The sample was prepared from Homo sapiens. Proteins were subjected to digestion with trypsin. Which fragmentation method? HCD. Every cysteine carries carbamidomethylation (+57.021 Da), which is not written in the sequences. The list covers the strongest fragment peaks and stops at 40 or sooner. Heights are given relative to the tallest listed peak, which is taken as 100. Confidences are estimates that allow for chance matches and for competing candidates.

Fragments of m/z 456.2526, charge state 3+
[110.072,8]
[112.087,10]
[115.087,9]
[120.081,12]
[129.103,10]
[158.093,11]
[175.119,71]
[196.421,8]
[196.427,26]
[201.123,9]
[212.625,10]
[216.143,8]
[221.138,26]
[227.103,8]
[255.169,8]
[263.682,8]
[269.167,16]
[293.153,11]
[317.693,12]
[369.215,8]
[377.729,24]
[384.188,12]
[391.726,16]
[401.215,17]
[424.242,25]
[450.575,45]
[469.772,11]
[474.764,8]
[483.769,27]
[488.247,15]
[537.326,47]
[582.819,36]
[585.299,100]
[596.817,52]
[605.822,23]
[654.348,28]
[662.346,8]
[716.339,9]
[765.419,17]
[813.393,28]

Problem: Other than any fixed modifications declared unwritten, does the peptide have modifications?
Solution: No modifications to list.

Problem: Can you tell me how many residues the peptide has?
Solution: The peptide is 11 residues long.

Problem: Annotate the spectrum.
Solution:
- y1 +R, 175.119
- y3 +PE, 401.215
- y4 +S, 488.247
- y5 +P, 585.299
- y5(2+), 293.153
- y6 +M, 716.339
- y7 +P, 813.393
- y10(2+) +QRL, 605.822
- b3(2+) +RQR, 221.138
- b6(2+) +LPM, 391.726
- b8(2+) +PS, 483.769
- b10(2+) +PE, 596.817
- y1-NH3, 158.093
- y3-NH3, 384.188
- b3-NH3, 424.242
- b3-NH3(2+), 212.625
- b4-NH3, 537.326
- b4-NH3(2+), 269.167
- b5-NH3(2+), 317.693
- b6-NH3, 765.419
- b8-H2O(2+), 474.764
- prec-NH3(3+), 450.575
- int PE, 227.103
- immonium R-NH3, 112.087

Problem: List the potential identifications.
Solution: RQRLPMPSPER (very high, 99%)

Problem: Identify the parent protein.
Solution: Large ribosomal subunit protein uL29m (MRPL47, Q9HD33), residues 121 to 131.

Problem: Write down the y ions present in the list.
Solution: y1, y3, y4, y5, y6, y7 and y10.

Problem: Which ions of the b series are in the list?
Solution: b3, b6, b8 and b10.